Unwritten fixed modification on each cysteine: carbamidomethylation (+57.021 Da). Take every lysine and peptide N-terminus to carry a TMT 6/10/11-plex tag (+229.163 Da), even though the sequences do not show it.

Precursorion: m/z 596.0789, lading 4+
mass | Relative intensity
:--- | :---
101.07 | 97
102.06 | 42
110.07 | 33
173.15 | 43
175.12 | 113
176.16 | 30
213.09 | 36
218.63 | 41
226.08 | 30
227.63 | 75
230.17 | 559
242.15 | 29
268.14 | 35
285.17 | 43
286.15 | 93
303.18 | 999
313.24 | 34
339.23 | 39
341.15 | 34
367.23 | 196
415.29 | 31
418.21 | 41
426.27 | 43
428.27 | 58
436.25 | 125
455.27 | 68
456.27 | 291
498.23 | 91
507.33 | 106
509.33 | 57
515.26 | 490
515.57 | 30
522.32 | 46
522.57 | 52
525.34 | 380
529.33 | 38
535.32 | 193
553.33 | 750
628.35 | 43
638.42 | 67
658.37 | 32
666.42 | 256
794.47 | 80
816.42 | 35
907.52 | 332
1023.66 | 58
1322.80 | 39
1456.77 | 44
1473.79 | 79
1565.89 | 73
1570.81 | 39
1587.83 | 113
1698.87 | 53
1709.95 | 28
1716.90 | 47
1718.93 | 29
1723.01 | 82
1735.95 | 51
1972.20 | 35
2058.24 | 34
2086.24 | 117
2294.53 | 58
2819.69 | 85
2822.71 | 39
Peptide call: HSVIQNGKENSTIPDQR
Posterior probability: 0.99
Mods: only the fixed ones | Theoretical neutral mass: 2380.2865 Da | Backbone bonds with an ion: 13 of 16 | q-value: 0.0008 | Protein: MAP/microtubule affinity-regulating kinase 3 (MARK3, P27448) | Position in protein: 519-535 | Taxon: Homo sapiens | Measured neutral mass: 2380.286 Da | Order not shown by the fragments: G7-K8, E9-N10, S11-T12
Ions assigned:
| m/z | ion |
|---|---|
| 101.07 | imm(Q) |
| 102.06 | imm(E) |
| 110.07 | imm(H) |
| 175.12 | y1 |
| 213.09 | PD internal |
| 218.63 | b2-H2O++ |
| 227.63 | b2++ |
| 230.17 | intact tag |
| 242.15 | IQ internal |
| 285.17 | y2-H2O |
| 286.15 | y2-NH3 |
| 303.18 | y2 |
| 339.23 | a1 |
| 341.15 | PDQ internal |
| 367.23 | b1 |
| 415.29 | GK internal |
| 418.21 | y3 |
| 426.27 | a2 |
| 436.25 | b2-H2O |
| 455.27 | VIQN internal |
| 498.23 | y4-NH3 |
| 515.26 | y4 |
| 525.34 | a3 |
| 529.33 | NGK internal |
| 535.32 | b3-H2O |
| 553.33 | b3 |
| 628.35 | y5 |
| 638.42 | a4 |
| 658.37 | NGKE internal |
| 666.42 | b4 |
| 794.47 | b5 |
| 816.42 | y7 |
| 1322.80 | b8 |
| 1456.77 | y11-NH3 |
| 1473.79 | y11 |
| 1565.89 | b10 |
| 1570.81 | y12-NH3 |
| 1587.83 | y12 |
| 1698.87 | y13-NH3 |
| 1735.95 | b12-H2O |

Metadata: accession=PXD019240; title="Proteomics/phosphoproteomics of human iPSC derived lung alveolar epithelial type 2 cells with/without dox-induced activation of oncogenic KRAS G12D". The material is from Homo sapiens. Experimental condition: strain: iPSC line with NKX2-1 GFP and SFTPC tdTomato reporters; material: iPSC-derived alveolar epithelial type 2 cells; genotype: doxycycline-inducible KRAS G12D in AAVS1; extract: whole proteome; tmt mix: doxycycline vs vehicle. Enzyme: trypsin. The measurements were made on Q Exactive HF-X. Fragments with a clear isotope pattern were recalculated as singly charged ions.